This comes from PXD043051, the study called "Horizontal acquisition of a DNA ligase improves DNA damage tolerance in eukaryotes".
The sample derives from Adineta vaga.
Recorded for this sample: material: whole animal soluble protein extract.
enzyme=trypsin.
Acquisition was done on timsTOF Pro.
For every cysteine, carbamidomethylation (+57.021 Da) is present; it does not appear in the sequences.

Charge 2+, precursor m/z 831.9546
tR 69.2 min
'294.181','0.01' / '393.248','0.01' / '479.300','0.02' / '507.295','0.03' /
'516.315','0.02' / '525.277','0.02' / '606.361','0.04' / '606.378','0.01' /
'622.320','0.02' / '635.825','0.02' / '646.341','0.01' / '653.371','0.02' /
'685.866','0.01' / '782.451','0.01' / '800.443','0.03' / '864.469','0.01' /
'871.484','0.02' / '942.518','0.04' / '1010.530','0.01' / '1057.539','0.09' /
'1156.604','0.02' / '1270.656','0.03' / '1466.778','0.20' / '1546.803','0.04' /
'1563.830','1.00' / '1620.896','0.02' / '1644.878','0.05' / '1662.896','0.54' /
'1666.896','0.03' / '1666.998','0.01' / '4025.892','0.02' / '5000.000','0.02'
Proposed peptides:
#1 VPPVNVDAAFHELVR, probability 0.99
Chemical formula: C76H119N21O21
Calculated monoisotopic mass: 1661.8889 Da
Matched intensity: 91%
Backbone bonds with an ion: 11 of 14
Residues the ladder does not order: E12-R15
Ions assigned: b3+ 294.181 | b4+ 393.248 | a5+ 479.300 | b5+ 507.295 | y4+ 516.315 | b6+ 606.361 | internal PPVNVD 622.320 | y11++ 635.825 | y5+ 653.371 | y6+ 800.443 | y7+ 871.484 | y8+ 942.518 | b10+ 1010.530 | y9+ 1057.539 | y10+ 1156.604 | y11+ 1270.656 | y13+ 1466.778 | y14-NH3+ 1546.803 | y14+ 1563.830 | parent+ 1662.896